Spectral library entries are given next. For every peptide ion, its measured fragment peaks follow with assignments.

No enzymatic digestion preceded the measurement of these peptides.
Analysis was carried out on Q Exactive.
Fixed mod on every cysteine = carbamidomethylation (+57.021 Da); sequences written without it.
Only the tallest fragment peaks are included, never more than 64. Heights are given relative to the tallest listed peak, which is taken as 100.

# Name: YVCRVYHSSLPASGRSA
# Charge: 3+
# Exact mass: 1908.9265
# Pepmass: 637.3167
Peak m/z	norm. int. (%)	assignment
141.102	2
186.076	3
204.087	10
235.144	9	a2
263.139	2	b2
275.009	2
317.020	5
323.170	15	y7(2+)
469.253	2	internal-PASGR
473.219	2
475.737	17
489.734	16	b7(2+)
524.246	8	b8-H2O(2+)
533.251	15	b8(2+)
548.280	15	y6
549.920	2
553.764	4
557.294	2
558.756	12
562.770	2
564.615	6
567.762	28	b9-H2O(2+)
571.291	4
574.293	4
576.767	9	b9(2+)
579.270	4	b4
583.621	4
588.331	5
589.294	2
594.006	4
609.329	3
610.304	4
613.836	3
614.668	4
619.313	3
624.304	6	b10-H2O(2+)
627.322	3	y7-H2O
628.300	5	y7-NH3
631.312	4	prec-H2O(3+)
633.310	4	b10(2+)
634.948	9
645.332	100	y7
678.343	6	b5
696.361	7
758.416	8	y8
759.895	4
777.430	3
792.959	3
809.427	4
813.412	6	a6
824.411	7	y15(2+)
825.464	3
825.960	10
841.404	22	b6
845.448	11	y9
857.955	7
873.935	3	y16(2+)
883.440	6
889.956	3
932.483	17	y10
978.460	4	b7
1152.524	3	b9
1237.618	6	a10
1265.607	5	b10
$$$$
Conf.: 99%

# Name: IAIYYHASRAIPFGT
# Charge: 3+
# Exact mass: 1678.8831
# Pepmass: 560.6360
Peak m/z	norm. int. (%)	assignment
147.077	53
157.134	49	a2
159.077	35	y2-H2O
170.060	27
177.087	15	y2
185.129	51	b2
199.108	11
199.181	26
217.134	39
227.103	21
227.175	11
245.129	34
249.160	17
277.155	11
294.145	19
301.130	12
306.145	11	y3-H2O
348.192	14	internal-AIY
367.172	12
403.198	14	y4-H2O
421.209	49	y4
464.193	11	internal-YYH
481.747	41
517.265	17
528.784	14	y10(2+)
538.288	29	b9(2+)
553.253	11
565.346	13
573.807	28	b10(2+)
587.792	16
593.345	14
601.791	53
610.363	15
611.983	16
616.351	13
620.321	11
623.309	21
636.356	17
637.310	63
655.857	32
669.853	18
679.854	100
693.359	12
693.852	78
699.861	15
704.866	11
753.389	65
756.402	18
767.386	31
779.422	12
782.902	17
799.422	19
824.931	11
848.465	19	y8
857.500	18
919.500	46	y9
934.491	15
962.484	36
1047.576	19	a9
1056.560	38	y10
1075.569	33	b9
1118.611	28	a10
1146.608	43	b10
1219.622	22	y11
$$$$
Conf.: 99%

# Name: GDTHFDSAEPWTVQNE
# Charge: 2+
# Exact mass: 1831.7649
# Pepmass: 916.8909
Peak m/z	norm. int. (%)	assignment
148.061	4	y1
168.066	9
173.129	5	internal-TV-CO
181.061	4
201.124	4	internal-TV
203.103	4
204.087	12
225.099	4
226.082	11
228.134	10	internal-VQ
232.141	3
241.082	8
243.109	4	internal-QN
245.077	13	y2-NH3
250.119	4
256.145	10	internal-PW-CO
259.093	3
262.104	30	y2
284.139	15	internal-PW
310.104	9
329.182	5	internal-TVQ
330.129	4
338.098	12
355.125	5
356.109	14
367.177	23	internal-PWT-H2O
372.152	34	y3-H2O
383.168	10	a4
385.187	10	internal-PWT
390.162	15	y3
395.204	4
411.163	14	b4
466.244	10
472.204	4	y4-NH3
484.257	4	internal-PWTV
489.229	4	y4
508.289	3
540.218	3	b5-H2O
558.230	21	b5
588.241	3
612.313	4	internal-PWTVQ
618.829	4
622.753	3
672.782	5	b12(2+)
673.259	16	b6
687.272	4
742.281	4	b7-H2O
760.290	12	b7
788.323	12
813.319	17	b8-H2O
831.327	24	b8
873.409	10	y7
932.372	10	a9
942.355	12	b9-H2O
960.372	100	b9
1057.420	8	b10
1197.471	5
1243.499	14	b11
1326.543	17	b12-H2O
1344.547	8	b12
1356.570	20
1425.604	4	b13-H2O
1443.612	17	b13
1574.672	4
$$$$
Conf.: 99%

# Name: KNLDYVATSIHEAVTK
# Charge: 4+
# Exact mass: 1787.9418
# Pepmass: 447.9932
Peak m/z	norm. int. (%)	assignment
145.097	6	internal-AT-CO
147.113	19	y1
155.082	8	internal-AT-H2O
166.054	25
171.077	20	internal-TS-H2O
173.081	40
173.092	16	internal-AT
173.129	10
183.150	6
189.087	8	internal-TS
201.112	100
224.103	6
226.119	7	b2-NH3
228.134	7	internal-NL
242.114	17
243.627	7
248.161	21	y2
251.151	9	internal-IH
338.183	7	internal-SIH
342.688	24	y6(2+)
343.162	8	internal-NLD
356.228	9	b3
399.229	20	y7(2+)
408.226	8
417.696	6
418.266	15	y4
425.251	8
429.224	8
433.741	6	y8-H2O(2+)
434.216	8
437.212	16	internal-HEAV
442.745	18	y8(2+)
470.253	9
471.256	44	b4
485.252	21
493.269	31	y9(2+)
498.762	8
507.264	24
519.783	21	y10-H2O(2+)
520.251	8
528.790	29	y10(2+)
538.262	18
547.308	26	y5
561.337	17
571.292	8
613.836	6
616.311	9	b5-H2O
627.835	46
634.319	75	b5
639.310	21
666.359	6	y6-H2O
672.367	8
682.359	6
684.368	62	y6
690.378	16
696.364	35
710.345	7
720.367	6
733.388	19	b6
738.376	6
797.457	9	y7
884.487	33	y8
1437.372	6
1450.832	8
$$$$
Conf.: 99%